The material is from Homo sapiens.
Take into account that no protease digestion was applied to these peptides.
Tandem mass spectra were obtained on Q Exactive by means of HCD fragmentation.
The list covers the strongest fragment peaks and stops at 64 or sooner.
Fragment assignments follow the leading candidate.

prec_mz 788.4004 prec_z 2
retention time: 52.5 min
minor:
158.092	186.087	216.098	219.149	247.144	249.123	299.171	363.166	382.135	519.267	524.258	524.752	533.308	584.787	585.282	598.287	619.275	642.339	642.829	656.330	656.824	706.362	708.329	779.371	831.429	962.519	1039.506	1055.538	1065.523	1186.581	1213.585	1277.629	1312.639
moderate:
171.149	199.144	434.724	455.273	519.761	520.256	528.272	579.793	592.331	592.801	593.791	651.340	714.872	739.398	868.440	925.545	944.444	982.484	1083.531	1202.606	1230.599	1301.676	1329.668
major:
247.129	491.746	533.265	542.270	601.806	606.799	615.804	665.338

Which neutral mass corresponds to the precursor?
It comes to 1574.786 Da, via (m/z − 1.00728) × 2.

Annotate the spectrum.
y2 +VE	247.129
y10	1277.629
b2 +NA	186.087
b3 +I	299.171
b4 +R	455.273
b5 +H	592.331
b6 +F	739.398
b7 +E	868.440
b7 2+	434.724
b8 +N	982.484
b8 2+	491.746
b9 +T	1083.531
b9 2+	542.270
b10 +F	1230.599
b10 2+	615.804
b11 +V	1329.668
b11 2+	665.338
b12 2+ +V	714.872
b9-H2O	1065.523
b9-H2O 2+	533.265
b10-H2O 2+	606.799
b11-NH3	1312.639
b11-H2O 2+	656.330
b11-NH3 2+	656.824
b12-NH3 2+	706.362
a2	158.092
a9	1055.538
a10	1202.606
a11	1301.676
internal VV-CO	171.149
internal VV	199.144
internal NT	216.098
internal FV-CO	219.149
internal FV	247.144
internal TF	249.123
internal NTF	363.166

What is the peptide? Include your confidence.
{"NAIRHFENTFVVE": "confident, 99%"}

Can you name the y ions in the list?
y2 and y10.